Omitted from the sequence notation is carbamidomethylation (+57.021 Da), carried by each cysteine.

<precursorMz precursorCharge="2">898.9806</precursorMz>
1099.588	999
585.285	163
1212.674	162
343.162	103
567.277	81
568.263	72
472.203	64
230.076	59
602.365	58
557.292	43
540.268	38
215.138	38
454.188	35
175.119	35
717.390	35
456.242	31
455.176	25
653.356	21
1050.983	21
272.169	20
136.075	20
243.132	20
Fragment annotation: 175.119 is y1, 602.365 is y5, 717.390 is y6, 1099.588 is y9, 1212.674 is y10, 243.132 is b2, 472.203 is b4, 585.285 is b5, 454.188 is b4-H2O, 455.176 is b4-NH3, 567.277 is b5-H2O, 568.263 is b5-NH3, 215.138 is a2, 557.292 is a5, 230.076 is int(DN), 343.162 is int(IDN), 456.242 is int(IDNL)
Proposed peptide: EIDNLLPWVDQSLVR
ID confidence: near certain, 99%
Modifications: none | Elemental formula: C81H129N21O25 | Calculated monoisotopic mass: 1795.9468 Da | Bonds covered: 7 of 14 | Protein's organism: Pseudomonas putida | Order taken from the database: E1-I2, D3-N4, P7-V9, Q11-V14

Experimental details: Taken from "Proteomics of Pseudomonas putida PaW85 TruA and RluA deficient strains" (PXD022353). The origin of the sample is Pseudomonas putida KT2440. The sample: strain: PaW85 (KT2440 isogenic); material: whole cells; genotype: wild type; medium: M9 glucose + casamino acids; time: mid-log phase. Proteolysis: trypsin. These spectra were measured on LTQ Orbitrap XL.